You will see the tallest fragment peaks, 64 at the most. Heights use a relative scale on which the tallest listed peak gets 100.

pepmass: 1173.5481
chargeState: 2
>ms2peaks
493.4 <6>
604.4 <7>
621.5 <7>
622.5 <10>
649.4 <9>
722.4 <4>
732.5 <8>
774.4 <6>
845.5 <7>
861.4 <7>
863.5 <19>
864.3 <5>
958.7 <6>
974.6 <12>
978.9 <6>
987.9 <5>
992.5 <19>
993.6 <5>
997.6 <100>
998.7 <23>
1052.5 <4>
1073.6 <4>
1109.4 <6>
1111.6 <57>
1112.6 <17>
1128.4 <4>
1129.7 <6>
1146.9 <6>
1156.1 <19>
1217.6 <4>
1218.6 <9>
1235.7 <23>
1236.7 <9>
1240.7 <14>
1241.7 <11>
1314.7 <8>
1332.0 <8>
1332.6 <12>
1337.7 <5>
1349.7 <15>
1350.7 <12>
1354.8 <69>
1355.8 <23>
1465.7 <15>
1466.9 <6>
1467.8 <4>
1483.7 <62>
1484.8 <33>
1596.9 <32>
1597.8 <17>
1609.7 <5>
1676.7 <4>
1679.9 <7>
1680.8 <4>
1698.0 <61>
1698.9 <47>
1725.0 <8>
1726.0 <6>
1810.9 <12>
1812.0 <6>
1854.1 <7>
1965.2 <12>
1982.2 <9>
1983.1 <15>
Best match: AEGDYITLENENPYDEQPLK(+8) (confident, 99%)
Modifications: a heavy SILAC label on K20
Elemental formula: C96[13C]6H152N22[15N]2O39
Calculated mass: 2345.0791 Da
Precursor mass error: +1.1 ppm
Share of listed intensity explained: 83%
Bond coverage: 12 of 19
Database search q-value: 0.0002
Organism: Staphylococcus aureus
Observed mass: 2345.082 Da
Order not shown by the fragments: A1-E2, G3-Y5, P13-Y14, Q17-K20
Assigned peaks: 493.4 (y4), 622.5 (y5), 997.6 (y8), 1111.6 (y9), 1240.7 (y10), 1354.8 (y11), 1483.7 (y12), 1596.9 (y13), 1698.0 (y14), 1810.9 (y15), 1073.6 (y18 2+), 649.4 (b6), 863.5 (b8), 992.5 (b9), 1235.7 (b11), 1349.7 (b12), 1609.7 (b14), 604.4 (y5-H2O), 1337.7 (y11-NH3), 1465.7 (y12-H2O), 1679.9 (y14-H2O), 732.5 (b7-H2O), 845.5 (b8-H2O), 974.6 (b9-H2O), 1217.6 (b11-H2O), 1218.6 (b11-NH3), 1332.6 (b12-NH3), 722.4 (a7), 864.3 (b8 isotope), 993.6 (b9 isotope), 998.7 (y8 isotope), 1112.6 (y9 isotope), 1236.7 (b11 isotope), 1241.7 (y10 isotope), 1350.7 (b12 isotope), 1355.8 (y11 isotope), 1466.9 (y12-H2O isotope), 1484.8 (y12 isotope), 1597.8 (y13 isotope), 1698.9 (y14 isotope), 1812.0 (y15 isotope)

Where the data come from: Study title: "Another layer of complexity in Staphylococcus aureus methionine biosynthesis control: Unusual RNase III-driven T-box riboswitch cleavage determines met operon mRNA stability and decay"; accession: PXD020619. Species sampled: Staphylococcus aureus subsp. aureus str. Newman. Sample conditions: strain: Newman; material: cells; medium: chemically defined medium without methionine; treatment: methionine addition after methionine deprivation; dose: 10 mM methionine. Digested with trypsin. Low-resolution MS/MS; allow 0.5 m/z on fragment masses.